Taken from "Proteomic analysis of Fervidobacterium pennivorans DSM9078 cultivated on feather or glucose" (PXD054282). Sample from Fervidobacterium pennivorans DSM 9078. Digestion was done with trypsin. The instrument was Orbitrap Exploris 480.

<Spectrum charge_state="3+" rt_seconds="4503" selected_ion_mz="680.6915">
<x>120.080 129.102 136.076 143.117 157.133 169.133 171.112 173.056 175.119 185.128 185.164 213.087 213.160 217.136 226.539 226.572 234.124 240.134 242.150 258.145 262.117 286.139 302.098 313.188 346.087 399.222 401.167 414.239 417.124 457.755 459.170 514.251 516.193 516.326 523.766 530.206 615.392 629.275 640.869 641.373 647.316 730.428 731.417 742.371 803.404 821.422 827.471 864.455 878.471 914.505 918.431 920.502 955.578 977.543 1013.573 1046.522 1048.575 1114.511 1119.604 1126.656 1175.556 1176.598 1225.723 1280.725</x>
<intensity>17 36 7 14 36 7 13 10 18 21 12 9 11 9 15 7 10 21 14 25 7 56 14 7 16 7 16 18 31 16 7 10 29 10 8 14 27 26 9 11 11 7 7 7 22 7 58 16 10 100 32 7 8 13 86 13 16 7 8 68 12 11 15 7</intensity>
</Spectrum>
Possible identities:
- DGILDDDAVIVSPDVGGVKR (confidence 0.99)
Elemental formula: C87H146N24O32
Calculated mass: 2039.0535 Da
Explained intensity: 56%
Taxon: Fervidobacterium pennivorans
Matched peaks: 175.119: y1+ | 516.326: y5+ | 615.392: y6+ | 827.471: y8+ | 414.239: y8++ | 914.505: y9+ | 457.755: y9++ | 1013.573: y10+ | 1126.656: y11+ | 1225.723: y12+ | 821.422: y16++ | 173.056: b2+ | 286.139: b3+ | 399.222: b4+ | 514.251: b5+ | 629.275: b6+ | 258.145: a3+ | 185.164: int(VI-CO) | 213.087: int(PD) | 213.160: int(VI) | 302.098: int(DDA) | 346.087: int(DDD) | 401.167: int(DDAV) | 417.124: int(DDDA) | 459.170: int(LDDD)
Probable co-eluting peptide: AVAAAINYDALIR (2+), giving 171.112: b2+ | 242.150: b3+ | 313.188: b4+ | 864.455: y7+ | 977.543: y8+ | 1048.575: y9+